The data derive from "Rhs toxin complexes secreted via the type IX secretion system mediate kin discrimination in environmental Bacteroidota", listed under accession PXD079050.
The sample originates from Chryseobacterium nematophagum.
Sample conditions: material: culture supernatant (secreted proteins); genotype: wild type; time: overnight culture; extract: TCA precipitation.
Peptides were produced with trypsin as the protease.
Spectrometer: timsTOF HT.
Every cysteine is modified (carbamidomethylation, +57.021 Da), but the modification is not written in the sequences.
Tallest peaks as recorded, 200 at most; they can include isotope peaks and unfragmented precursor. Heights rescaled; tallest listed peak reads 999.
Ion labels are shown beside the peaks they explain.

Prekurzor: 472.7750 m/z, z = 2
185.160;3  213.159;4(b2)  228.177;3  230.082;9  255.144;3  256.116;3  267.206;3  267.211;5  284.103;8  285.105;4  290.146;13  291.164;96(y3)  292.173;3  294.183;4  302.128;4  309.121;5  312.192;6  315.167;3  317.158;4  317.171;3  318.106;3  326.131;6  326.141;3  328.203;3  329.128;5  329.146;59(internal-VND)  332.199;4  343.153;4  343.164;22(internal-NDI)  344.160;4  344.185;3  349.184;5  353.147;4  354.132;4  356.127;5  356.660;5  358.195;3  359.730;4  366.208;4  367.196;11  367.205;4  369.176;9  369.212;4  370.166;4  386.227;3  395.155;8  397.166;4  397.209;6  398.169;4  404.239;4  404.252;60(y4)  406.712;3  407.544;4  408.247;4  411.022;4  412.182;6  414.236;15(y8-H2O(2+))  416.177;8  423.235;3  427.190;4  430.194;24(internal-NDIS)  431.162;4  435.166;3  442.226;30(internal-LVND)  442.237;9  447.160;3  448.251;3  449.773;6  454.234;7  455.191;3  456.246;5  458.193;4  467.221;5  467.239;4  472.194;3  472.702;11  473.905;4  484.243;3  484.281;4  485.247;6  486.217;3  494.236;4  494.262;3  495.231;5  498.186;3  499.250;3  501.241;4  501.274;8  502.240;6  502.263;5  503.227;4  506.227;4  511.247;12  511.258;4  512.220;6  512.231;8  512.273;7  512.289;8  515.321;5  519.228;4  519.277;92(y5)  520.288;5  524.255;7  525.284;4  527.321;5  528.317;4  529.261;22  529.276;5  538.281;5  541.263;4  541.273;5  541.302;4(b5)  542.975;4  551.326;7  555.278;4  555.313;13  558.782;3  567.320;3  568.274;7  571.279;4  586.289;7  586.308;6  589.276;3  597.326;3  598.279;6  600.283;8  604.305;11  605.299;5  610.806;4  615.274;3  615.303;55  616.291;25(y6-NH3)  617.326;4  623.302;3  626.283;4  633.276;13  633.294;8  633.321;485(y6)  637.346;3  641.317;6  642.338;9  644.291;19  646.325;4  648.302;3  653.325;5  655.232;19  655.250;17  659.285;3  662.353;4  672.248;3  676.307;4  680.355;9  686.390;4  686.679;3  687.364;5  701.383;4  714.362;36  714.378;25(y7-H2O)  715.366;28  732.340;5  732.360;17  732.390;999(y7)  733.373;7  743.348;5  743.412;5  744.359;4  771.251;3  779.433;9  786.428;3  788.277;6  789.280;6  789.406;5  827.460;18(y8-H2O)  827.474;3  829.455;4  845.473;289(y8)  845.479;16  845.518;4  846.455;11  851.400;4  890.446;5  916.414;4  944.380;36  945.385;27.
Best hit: VLVNDISGK (confidence 99%)
Modified residues: none | Theoretical neutral mass: 943.5338 Da | Precursor error: +1.7 ppm | Matched intensity: 68% | Bonds covered: 6 of 8 | Measured neutral mass: 943.535 Da